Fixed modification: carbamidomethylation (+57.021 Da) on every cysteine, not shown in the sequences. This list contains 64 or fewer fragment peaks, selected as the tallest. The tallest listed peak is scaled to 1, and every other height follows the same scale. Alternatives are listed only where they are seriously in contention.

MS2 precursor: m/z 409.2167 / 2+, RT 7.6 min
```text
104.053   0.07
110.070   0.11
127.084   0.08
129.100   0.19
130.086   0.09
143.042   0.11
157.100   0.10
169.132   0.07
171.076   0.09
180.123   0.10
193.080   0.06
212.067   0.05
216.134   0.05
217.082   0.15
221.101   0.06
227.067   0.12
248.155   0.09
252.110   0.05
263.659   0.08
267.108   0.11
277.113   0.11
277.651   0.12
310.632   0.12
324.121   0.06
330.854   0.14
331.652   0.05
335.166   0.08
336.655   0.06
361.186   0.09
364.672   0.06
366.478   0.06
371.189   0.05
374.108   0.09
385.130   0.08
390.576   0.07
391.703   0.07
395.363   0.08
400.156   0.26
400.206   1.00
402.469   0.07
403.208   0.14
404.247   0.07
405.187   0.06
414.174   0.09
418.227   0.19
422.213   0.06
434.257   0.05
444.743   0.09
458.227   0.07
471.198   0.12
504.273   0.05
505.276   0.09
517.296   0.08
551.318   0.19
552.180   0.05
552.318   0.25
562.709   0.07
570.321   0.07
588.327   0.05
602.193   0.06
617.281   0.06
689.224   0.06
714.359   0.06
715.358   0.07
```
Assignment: EHFGTVK (confidence 0.80)
Precursor neutral mass: 816.419 Da
Marked peaks: 400.206: precursor-H2O(2+) | 551.318: y5 | 471.198: b4 | 267.108: b2 | 110.070: immonium H | 414.174: b3 | 130.086: y1-NH3 | 404.247: y4

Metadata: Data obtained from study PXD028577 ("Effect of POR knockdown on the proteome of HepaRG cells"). Sample origin: Homo sapiens. Sample conditions: strain: HepaRG; material: differentiated HepaRG cells; genotype: vector control. Protease: trypsin. Measured on 6550 iFunnel Q-TOF LC/MS.